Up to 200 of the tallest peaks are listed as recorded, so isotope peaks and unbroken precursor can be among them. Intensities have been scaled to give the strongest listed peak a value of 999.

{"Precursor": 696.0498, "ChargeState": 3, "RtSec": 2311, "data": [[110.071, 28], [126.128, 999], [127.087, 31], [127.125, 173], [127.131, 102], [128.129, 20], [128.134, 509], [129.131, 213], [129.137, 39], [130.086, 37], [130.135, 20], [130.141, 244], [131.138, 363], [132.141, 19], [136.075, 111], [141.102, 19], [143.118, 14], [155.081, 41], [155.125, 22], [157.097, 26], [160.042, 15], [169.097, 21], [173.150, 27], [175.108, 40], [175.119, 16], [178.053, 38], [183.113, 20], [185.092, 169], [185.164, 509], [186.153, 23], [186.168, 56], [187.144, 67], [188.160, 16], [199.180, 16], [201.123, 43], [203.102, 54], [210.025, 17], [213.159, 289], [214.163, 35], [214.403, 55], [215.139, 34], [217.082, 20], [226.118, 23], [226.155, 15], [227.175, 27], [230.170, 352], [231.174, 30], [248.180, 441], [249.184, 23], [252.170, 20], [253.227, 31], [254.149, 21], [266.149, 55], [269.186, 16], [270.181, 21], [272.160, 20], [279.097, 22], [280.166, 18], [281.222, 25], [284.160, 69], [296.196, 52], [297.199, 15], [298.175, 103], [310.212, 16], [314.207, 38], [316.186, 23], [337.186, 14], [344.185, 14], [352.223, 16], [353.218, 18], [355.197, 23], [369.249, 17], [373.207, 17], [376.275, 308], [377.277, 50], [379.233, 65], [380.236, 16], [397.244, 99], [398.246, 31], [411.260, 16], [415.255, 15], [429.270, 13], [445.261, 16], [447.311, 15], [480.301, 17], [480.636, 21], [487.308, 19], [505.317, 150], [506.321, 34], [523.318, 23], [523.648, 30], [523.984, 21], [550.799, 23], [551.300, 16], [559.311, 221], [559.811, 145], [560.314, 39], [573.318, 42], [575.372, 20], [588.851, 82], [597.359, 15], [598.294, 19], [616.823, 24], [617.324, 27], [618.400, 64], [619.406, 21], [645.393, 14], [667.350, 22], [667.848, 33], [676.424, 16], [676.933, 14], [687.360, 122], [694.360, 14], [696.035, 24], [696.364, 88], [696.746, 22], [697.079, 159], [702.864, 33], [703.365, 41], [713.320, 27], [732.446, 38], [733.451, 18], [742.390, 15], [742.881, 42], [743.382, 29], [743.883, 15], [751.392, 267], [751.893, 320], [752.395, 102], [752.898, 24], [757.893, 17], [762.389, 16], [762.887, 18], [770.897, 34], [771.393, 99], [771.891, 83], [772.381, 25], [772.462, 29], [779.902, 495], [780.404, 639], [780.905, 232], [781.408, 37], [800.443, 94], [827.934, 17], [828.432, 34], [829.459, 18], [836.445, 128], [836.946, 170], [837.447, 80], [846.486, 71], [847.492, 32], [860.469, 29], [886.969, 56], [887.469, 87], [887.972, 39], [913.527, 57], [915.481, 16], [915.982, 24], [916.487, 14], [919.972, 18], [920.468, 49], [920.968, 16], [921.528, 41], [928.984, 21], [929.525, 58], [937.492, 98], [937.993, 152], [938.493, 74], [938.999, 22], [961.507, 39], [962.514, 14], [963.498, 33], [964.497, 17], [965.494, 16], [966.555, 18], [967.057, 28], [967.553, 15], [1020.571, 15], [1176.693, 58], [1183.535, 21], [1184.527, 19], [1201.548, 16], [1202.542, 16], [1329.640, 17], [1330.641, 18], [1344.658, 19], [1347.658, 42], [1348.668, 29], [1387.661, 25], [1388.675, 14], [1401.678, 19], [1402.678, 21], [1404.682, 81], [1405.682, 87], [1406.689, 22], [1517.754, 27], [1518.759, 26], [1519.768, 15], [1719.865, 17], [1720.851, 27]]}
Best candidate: IVTTLGPATDRDNNLEK[TMT6plex]
Chance of being right: 99%
Modifications: a TMT 6/10/11-plex tag on K17; Molecular formula: C86[13C]4H153N24[15N]O31; Error: +0.3 ppm; Bond coverage: 15 of 16; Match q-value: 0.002; Residues the ladder does not order: I1-V2
Interpreted peaks: reporter ion = 126.128, reporter ion = 127.125, reporter ion = 127.131, reporter ion = 128.129, reporter ion = 128.134, reporter ion = 129.131, reporter ion = 129.137, reporter ion = 130.135, reporter ion = 130.141, reporter ion = 131.138, reporter ion iso1 = 132.141, a2 = 185.164, a2 iso1 = 186.168, b2 = 213.159, b2 iso1 = 214.163, GPA internal = 226.118, tag ion = 230.170, tag ion iso1 = 231.174, TLG-H2O internal = 254.149, TLG internal = 272.160, b3-H2O = 296.196, b3-H2O iso1 = 297.199, TTL-H2O internal = 298.175, b3 = 314.207, TTL internal = 316.186, TTLG internal = 373.207, y1 = 376.275, y1 iso1 = 377.277, b4-H2O = 397.244, b4-H2O iso1 = 398.246, b4 = 415.255, y2-H2O = 487.308, y2 = 505.317, y2 iso1 = 506.321, y7-NH3++ = 550.799, y7-NH3++ iso1 = 551.300, y7++ = 559.311, y7++ iso1 = 559.811, y7++ iso2 = 560.314, y8++ = 616.823, y8++ iso1 = 617.324, y3 = 618.400, y3 iso1 = 619.406, y9++ = 667.350, y9++ iso1 = 667.848, y10++ = 702.864, y10++ iso1 = 703.365, y4 = 732.446, y4 iso1 = 733.451, y11-H2O++ = 742.390, y11-NH3++ = 742.881, y11-NH3++ iso1 = 743.382, y11-NH3++ iso2 = 743.883, y11++ = 751.392, y11++ iso1 = 751.893, y11++ iso2 = 752.395, y11++ iso3 = 752.898, y12-H2O++ = 770.897, y12-NH3++ = 771.393, y12-NH3++ iso1 = 771.891, y12++ = 779.902, y12++ iso1 = 780.404, y12++ iso2 = 780.905, y12++ iso3 = 781.408, y13-NH3++ = 827.934, y13-NH3++ iso1 = 828.432, y5-NH3 = 829.459, y13++ = 836.445, y13++ iso1 = 836.946, y13++ iso2 = 837.447, y5 = 846.486, y5 iso1 = 847.492, y14++ = 886.969, y14++ iso1 = 887.469, y14++ iso2 = 887.972, y15-NH3++ = 928.984, y15++ = 937.492, y15++ iso1 = 937.993, y15++ iso2 = 938.493, y15++ iso3 = 938.999, y6 = 961.507, y6 iso1 = 962.514

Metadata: Digested with trypsin.